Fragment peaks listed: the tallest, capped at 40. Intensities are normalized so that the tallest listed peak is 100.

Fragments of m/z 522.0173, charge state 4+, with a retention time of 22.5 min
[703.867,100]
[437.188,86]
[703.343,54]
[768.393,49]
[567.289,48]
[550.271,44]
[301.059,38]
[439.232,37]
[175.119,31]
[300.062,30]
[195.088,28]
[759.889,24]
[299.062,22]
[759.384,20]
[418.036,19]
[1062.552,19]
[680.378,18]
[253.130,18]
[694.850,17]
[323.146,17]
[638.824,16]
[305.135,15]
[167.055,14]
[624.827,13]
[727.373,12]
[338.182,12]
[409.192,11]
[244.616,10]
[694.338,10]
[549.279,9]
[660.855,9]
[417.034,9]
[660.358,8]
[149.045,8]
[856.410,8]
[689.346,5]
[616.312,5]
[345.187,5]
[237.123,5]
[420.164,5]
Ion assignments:
- 175.119: y1
- 195.088: b2
- 305.135: b3-H2O
- 323.146: b3
- 338.182: y2
- 345.187: STR internal
- 409.192: a4
- 420.164: b4-NH3
- 437.188: b4
- 439.232: y3
- 549.279: y4-H2O
- 550.271: b5
- 567.289: y4
- 638.824: b12^2
- 660.358: y11^2
- 660.855: y11^2+i
- 680.378: y5
- 694.338: b13-H2O^2
- 703.343: b13^2
- 703.867: y12^2
- 759.384: y13-H2O^2
- 759.889: b14^2
- 768.393: y13^2
- 1062.552: y9
First choice: HGQNLESTRPGVEIQTYR
Estimated probability: 99%
Mods: none
Molecular formula: C88H141N29O30
Mass error: +0.1 ppm
Neutral mass: 2084.040 Da
Residues the ladder does not order: H1-G2, T8-R9, P10-V12

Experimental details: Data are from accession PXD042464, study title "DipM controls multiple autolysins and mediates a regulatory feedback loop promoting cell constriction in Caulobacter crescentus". The specimen is from Caulobacter vibrioides. The study maps protein interaction partners of the cell-division regulator DipM and its autolysin targets in Caulobacter crescentus by crosslinking co-immunoprecipitation and mass spectrometry. These runs belong to the SdpA-FLAG bait experiment, in which the FLAG-tagged lytic transglycosylase SdpA is compared with an untagged SdpA control strain. Conditions of this sample: strain: NA1000 derivative; material: cells; extract: anti-FLAG co-immunoprecipitation after formaldehyde crosslinking. The protease here was trypsin. Instrument = Q Exactive Plus; fragmentation = HCD.